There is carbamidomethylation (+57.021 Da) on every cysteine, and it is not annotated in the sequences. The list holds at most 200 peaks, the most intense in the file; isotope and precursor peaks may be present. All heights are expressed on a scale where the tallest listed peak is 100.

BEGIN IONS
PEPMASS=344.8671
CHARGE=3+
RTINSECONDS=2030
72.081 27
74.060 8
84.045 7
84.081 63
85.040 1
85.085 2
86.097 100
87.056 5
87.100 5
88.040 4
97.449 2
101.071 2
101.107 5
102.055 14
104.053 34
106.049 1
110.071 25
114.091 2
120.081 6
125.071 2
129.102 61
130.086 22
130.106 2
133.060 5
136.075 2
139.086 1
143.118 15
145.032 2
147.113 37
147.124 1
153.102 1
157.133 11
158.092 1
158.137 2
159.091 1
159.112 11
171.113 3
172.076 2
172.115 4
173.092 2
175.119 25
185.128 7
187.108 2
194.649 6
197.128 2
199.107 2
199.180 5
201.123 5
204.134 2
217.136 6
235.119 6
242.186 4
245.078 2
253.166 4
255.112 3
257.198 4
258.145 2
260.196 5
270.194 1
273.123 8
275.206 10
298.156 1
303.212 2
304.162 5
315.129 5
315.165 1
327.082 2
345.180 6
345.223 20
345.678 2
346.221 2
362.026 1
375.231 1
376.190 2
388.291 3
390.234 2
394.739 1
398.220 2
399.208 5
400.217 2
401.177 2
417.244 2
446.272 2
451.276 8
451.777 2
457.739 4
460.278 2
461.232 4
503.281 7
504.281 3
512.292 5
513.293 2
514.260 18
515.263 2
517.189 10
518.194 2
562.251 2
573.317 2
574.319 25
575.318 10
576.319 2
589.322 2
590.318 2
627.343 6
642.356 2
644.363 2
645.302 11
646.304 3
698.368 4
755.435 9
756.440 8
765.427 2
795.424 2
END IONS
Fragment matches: 147.113 -> y1 | 74.060 -> y1^2 | 275.206 -> y2 | 388.291 -> y3 | 194.649 -> y3^2 | 394.739 -> y6^2 | 451.276 -> y7^2 | 201.123 -> b3^2 | 645.302 -> b5 | 129.102 -> y1-18 | 130.086 -> y1-17 | 257.198 -> y2-18 | 217.136 -> a2 | 401.177 -> int(RED) | 514.260 -> int(LRED) | 84.045 -> imm(E-18) | 84.081 -> imm(K-17) | 86.097 -> imm(L/I) | 88.040 -> imm(D) | 101.107 -> imm(K) | 102.055 -> imm(E) | 104.053 -> imm(M) | 85.085 -> imm(K-17) M+1 | 87.100 -> imm(L/I) M+1 | 130.106 -> y1-18 M+1 | 451.777 -> y7^2 M+1 | 515.263 -> int(LRED) M+1 | 646.304 -> b5 M+1
Call: MLREDLKK
Probability correct: 0.95
Modifications: none; Molecular formula: C44H81N13O13S; Calculated monoisotopic mass: 1031.5798 Da; Error: -0.3 ppm; Backbone bonds with an ion: 6 of 7; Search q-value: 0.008; Species: Mus musculus; Measured neutral mass: 1031.579 Da

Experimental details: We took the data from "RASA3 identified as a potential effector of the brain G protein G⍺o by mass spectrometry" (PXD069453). The material is from Mus musculus. Sample conditions: material: whole brain lysate immunoprecipitate; treatment: anti-Gαo IP, GTPγS; dose: 100 µM nucleotide; extract: gel plug in-gel tryptic digest. The digesting enzyme was trypsin. Which instrument? Q Exactive Plus.